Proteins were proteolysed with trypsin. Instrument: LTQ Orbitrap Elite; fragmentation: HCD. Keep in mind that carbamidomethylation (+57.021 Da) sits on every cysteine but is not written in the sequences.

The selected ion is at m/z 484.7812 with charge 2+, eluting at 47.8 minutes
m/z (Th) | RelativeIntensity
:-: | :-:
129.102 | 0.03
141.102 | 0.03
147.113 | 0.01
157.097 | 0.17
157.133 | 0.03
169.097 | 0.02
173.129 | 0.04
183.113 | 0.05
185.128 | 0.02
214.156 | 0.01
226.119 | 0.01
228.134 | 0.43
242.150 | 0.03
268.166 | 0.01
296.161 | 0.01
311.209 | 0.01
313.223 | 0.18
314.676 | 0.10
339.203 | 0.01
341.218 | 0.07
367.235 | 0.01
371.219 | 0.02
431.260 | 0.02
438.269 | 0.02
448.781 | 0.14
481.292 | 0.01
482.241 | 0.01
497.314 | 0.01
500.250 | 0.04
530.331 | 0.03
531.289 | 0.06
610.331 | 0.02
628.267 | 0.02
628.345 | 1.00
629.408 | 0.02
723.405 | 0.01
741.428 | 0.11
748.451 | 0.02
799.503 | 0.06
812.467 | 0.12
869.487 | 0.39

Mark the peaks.
147.113  y1 +K
531.289  y4 +PTW
628.345  y5 +P
314.676  y5++
741.428  y6 +L
371.219  y6++
812.467  y7 +A
869.487  y8 +G
157.097  b2 +VG
228.134  b3 +A
341.218  b4 +L
438.269  b5 +P
610.331  y5-H2O
129.102  a2
313.223  a4
157.133  int(AL-CO)
185.128  int(AL)
242.150  int(GAL)
296.161  int(PPT)
482.241  int(PPTW)

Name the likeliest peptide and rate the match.
VGALPPTWK - 0.99
Further peaks fit a co-eluting peptide: APGLVVGLNK (2+, m/z 484.30): b2 169.097, b3 226.119, b4 339.203, y4 431.260, y5 530.331, y8 799.503